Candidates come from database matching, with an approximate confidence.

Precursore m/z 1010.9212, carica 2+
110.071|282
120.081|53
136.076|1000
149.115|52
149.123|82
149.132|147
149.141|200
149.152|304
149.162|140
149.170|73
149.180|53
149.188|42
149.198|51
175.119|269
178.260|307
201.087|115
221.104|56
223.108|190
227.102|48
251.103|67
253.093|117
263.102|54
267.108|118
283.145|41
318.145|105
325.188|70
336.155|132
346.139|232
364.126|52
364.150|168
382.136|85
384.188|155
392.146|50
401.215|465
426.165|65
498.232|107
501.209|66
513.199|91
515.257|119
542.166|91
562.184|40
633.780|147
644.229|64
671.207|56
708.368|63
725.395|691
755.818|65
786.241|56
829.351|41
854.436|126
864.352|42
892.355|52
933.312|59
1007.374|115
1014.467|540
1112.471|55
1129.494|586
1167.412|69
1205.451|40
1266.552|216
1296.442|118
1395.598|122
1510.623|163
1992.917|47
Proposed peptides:
1. [+42.0106]-ASYFDEHDC[+57.0215]EPLNPER - high, 99%
Elemental formula: C86H121N23O32S; Mass error: +0.5 ppm; Bond coverage: 12 of 15; Neutral mass: 2019.828 Da; Stretches of unproven order: A1-S2, P11-L12, P14-E15
Fragment matches:
110.071	H immonium
120.081	F immonium
136.076	Y immonium
175.119	y1
201.087	b2
223.108	int(SY-CO)
227.102	int(EP)
251.103	int(SY)
253.093	int(HD)
263.102	int(FD)
267.108	int(EH)
325.188	int(PLN)
336.155	a3
346.139	b3-H2O
364.126	int(DEH-H2O)
364.150	b3
382.136	int(DEH)
384.188	y3-NH3
392.146	int(FDE)
401.215	y3
426.165	int(YFD)
498.232	y4-NH3
513.199	int(SYFD)
515.257	y4
542.166	int(EHDC[+57.0215])
633.780	y10^2
708.368	y6-NH3
725.395	y6
755.818	y12^2
829.351	y13^2
854.436	y7
864.352	a7
892.355	b7
1007.374	b8
1014.467	y8
1112.471	y9-NH3
1129.494	y9
1167.412	b9
1266.552	y10
1296.442	b10
1395.598	y11
1510.623	y12

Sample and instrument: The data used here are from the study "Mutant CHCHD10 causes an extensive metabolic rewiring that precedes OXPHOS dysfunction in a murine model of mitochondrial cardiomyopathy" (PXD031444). Sample organism: Mus musculus. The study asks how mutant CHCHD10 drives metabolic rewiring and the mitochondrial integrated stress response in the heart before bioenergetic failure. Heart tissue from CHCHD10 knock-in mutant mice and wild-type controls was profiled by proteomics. Recorded for this sample: material: heart. Protease: trypsin. Fragmentation: HCD; instrument: Orbitrap Fusion Lumos.